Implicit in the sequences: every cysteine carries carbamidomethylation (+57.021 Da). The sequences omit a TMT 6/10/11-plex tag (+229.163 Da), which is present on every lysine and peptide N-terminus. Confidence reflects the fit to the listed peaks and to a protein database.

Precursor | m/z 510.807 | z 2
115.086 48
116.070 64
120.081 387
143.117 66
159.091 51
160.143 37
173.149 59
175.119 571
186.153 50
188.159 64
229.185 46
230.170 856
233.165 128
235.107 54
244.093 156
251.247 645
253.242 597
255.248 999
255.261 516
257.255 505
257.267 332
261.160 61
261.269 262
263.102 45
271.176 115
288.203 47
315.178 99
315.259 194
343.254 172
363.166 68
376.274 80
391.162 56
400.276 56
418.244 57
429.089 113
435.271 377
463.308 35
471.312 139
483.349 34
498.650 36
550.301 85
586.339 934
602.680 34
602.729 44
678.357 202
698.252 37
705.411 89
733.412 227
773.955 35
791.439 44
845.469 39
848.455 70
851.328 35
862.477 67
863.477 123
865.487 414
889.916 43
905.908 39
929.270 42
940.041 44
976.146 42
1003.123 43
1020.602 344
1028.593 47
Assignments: y1 = 175.119 | y2 = 288.203 | y3 = 435.271 | y4 = 550.301 | y6 = 678.357 | b1 = 343.254 | b2 = 400.276 | b3 = 471.312 | b4 = 586.339 | b5 = 733.412 | y2-NH3 = 271.176 | y3-NH3 = 418.244 | a1 = 315.259 | a5 = 705.411 | parent = 1020.602 | int(GAD) = 244.093 | int(GADF) = 391.162 | F immonium = 120.081 | tag ion = 230.170
Top hit: IGADFLR
Estimated confidence: confident, 99%
Elemental formula: C44[13C]4H78N11[15N]O12
Protein match: Aspartate aminotransferase (A0A3Q2CAY0)
Position in protein: 112-118
Protein's organism: Cyprinodon variegatus

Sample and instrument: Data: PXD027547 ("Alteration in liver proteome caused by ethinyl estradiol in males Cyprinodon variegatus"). Sample: Cyprinodon variegatus. Sample details: run type: fraction series; material: liver; sex: male; TMT mix: 5 ethinyl estradiol 100 ng/L pools and 5 solvent control (DMSO) pools; time: 7 days exposure. Enzyme used for proteolysis: trypsin. The spectra were recorded on LTQ Orbitrap Elite.